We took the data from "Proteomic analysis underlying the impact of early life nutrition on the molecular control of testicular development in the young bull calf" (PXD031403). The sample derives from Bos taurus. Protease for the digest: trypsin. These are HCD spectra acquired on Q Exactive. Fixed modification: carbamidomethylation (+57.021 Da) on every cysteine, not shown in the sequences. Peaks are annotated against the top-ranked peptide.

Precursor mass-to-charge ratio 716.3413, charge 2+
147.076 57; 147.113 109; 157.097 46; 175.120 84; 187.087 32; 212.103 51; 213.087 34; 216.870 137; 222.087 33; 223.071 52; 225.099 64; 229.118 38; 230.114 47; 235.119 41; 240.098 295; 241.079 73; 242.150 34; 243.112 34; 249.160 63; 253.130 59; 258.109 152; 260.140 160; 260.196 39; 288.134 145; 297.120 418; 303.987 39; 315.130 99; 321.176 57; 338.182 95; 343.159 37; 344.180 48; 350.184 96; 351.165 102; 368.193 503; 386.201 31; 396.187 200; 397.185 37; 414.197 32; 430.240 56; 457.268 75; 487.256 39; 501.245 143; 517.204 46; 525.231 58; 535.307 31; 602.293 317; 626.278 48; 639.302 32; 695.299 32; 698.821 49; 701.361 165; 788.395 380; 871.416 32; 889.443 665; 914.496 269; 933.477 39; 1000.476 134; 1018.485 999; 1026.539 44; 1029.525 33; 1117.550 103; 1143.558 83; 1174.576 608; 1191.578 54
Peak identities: 175.120 -> y1, 338.182 -> y2, 501.245 -> y3, 602.293 -> y4, 701.361 -> y5, 788.395 -> y6, 889.443 -> y7, 1018.485 -> y8, 1117.550 -> y9, 1174.576 -> y10, 258.109 -> b2, 315.130 -> b3, 414.197 -> b4, 1000.476 -> y8-H2O, 240.098 -> b2-H2O, 241.079 -> b2-NH3, 297.120 -> b3-H2O, 396.187 -> b4-H2O, 525.231 -> b5-H2O, 626.278 -> b6-H2O, 230.114 -> a2, 386.201 -> a4, 157.097 -> int GV, 229.118 -> int VE
Rank 1: EQGVETSVTYYR [99%]
Mods: none
Theoretical neutral mass: 1430.6678 Da
Precursor mass error: +0.2 ppm
Share of listed intensity explained: 64%
Bond coverage: 10 of 11
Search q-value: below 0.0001
Source protein: Cytochrome b5 type B (CYB5B, A0ABI0P008)
Species: Bos taurus
Residues whose order the peaks leave open: E1-Q2